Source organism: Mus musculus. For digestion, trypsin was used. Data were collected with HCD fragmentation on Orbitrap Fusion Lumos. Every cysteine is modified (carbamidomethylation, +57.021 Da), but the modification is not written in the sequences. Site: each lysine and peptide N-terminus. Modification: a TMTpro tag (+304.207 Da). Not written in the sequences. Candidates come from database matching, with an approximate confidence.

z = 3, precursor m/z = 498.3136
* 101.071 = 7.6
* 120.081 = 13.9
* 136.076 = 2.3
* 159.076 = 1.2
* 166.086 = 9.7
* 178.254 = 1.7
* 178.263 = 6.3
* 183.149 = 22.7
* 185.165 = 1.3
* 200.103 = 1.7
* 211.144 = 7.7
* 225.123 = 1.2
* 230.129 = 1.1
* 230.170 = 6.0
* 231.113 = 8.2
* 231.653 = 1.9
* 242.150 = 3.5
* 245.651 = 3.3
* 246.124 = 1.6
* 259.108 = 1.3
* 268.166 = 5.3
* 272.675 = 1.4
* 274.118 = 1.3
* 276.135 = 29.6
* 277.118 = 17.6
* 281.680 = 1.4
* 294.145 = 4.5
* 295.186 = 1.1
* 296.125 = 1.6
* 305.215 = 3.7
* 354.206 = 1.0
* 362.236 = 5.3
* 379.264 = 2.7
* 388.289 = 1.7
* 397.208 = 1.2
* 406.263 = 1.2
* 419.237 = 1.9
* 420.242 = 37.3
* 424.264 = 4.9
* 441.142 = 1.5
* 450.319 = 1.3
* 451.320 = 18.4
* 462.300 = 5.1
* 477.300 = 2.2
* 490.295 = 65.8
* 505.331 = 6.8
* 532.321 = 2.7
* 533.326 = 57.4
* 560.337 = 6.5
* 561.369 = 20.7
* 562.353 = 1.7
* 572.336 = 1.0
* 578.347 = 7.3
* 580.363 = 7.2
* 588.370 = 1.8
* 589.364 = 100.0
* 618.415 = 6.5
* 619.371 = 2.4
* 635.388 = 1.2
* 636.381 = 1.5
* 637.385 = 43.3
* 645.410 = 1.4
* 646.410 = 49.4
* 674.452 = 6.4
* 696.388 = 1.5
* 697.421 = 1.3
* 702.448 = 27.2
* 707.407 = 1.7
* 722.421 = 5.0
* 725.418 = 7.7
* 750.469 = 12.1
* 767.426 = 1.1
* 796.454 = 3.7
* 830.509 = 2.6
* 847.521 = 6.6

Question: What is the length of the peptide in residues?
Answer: 8 residues in total.

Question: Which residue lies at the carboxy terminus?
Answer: Lysine (K).

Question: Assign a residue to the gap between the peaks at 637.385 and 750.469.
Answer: The gap amounts to 113.084; the matching residue is leucine or isoleucine (L/I) at residue mass 113.084.

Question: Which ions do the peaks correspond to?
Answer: 451.320 y1, 580.363 y2, 637.385 y3, 750.469 y4, 847.521 y5, 424.264 y5++, 420.242 b1, 533.326 b2, 646.410 b3, 562.353 y2-H2O, 281.680 y2-H2O++, 619.371 y3-H2O, 505.331 a2, 618.415 a3, 268.166 internal PLG, 397.208 internal PLGE, 305.215 intact tag

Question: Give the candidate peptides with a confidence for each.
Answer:
1. DIIPLGEK [high]

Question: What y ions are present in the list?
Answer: y1, y2, y3, y4 and y5.

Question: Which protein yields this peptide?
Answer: Spectrin alpha chain, erythrocytic 1 (Spta1, P08032), residues 1229 to 1236.

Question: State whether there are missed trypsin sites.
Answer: No missed sites.

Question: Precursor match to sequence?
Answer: theoretical_mz=498.3125; error=+2.1 ppm.